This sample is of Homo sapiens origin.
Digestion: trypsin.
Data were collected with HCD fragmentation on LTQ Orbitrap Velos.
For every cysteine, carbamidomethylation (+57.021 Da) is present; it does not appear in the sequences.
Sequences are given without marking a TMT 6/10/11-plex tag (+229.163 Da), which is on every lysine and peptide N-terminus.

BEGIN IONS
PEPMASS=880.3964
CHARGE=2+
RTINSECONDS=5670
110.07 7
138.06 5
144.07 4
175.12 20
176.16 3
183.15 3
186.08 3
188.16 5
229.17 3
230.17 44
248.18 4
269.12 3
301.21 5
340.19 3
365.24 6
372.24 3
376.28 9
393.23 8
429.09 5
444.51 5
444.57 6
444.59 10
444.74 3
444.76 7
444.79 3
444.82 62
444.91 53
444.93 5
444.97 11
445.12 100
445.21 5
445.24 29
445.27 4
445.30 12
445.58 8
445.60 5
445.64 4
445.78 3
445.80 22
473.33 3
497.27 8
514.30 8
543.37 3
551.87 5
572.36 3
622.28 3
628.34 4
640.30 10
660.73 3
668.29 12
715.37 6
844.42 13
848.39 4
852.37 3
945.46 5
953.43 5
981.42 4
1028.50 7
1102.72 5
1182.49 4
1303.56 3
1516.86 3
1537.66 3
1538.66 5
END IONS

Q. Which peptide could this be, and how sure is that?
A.
- YCDM[Oxidation]TESNPLER, 0.99

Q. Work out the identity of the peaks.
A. 175.12 -> y1, 514.30 -> y4, 628.34 -> y5, 715.37 -> y6, 844.42 -> y7, 945.46 -> y8, 393.23 -> b1, 668.29 -> b3, 497.27 -> y4-NH3, 1028.50 -> y9-CH4SO, 1303.56 -> y11-CH4SO, 852.37 -> b5-CH4SO, 981.42 -> b6-CH4SO, 1182.49 -> b8-CH4SO, 365.24 -> a1, 640.30 -> a3, 848.39 -> parent-CH4SO^2, 230.17 -> tag ion

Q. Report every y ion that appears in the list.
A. y1, y4, y5, y6, y7 and y8.